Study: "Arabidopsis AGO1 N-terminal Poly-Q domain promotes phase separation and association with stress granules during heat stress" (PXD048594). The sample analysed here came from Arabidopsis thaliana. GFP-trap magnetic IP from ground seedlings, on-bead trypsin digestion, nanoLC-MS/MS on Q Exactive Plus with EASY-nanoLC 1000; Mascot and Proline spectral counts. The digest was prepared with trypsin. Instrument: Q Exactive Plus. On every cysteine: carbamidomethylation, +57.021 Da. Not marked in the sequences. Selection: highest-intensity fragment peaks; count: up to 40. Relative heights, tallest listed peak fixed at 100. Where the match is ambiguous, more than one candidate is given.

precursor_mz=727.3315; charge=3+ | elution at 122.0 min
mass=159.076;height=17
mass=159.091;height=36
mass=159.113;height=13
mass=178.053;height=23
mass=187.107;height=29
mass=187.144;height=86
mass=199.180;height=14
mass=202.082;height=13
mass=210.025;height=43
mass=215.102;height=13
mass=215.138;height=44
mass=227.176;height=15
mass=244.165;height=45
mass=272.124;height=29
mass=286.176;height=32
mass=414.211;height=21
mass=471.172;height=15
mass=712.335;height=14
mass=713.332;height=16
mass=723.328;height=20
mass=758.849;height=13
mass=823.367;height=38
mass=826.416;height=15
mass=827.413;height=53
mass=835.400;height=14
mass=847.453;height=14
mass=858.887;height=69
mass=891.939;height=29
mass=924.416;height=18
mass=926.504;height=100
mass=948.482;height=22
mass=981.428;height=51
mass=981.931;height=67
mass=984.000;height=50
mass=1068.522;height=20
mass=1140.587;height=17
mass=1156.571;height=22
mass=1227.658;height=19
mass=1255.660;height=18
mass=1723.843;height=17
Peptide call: SAADLDKDLESYHAEAMNIS (prob. 0.90)
Modifications: none
Chemical formula: C91H142N24O36S
Calculated monoisotopic mass: 2178.9739 Da
Share of listed intensity explained: 24%
Bond coverage: 7 of 19
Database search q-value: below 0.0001
Precursor neutral mass: 2178.973 Da
Stretches of unproven order: S1-A2, A3-H13, I19-S20
Ion assignments:
  159.08 b2
  723.33 b13(2+)
  758.85 b14(2+)
  823.37 b15(2+)
  858.89 b16(2+)
  924.42 b17(2+)
  981.43 b18(2+)
  981.93 b18(2+) iso1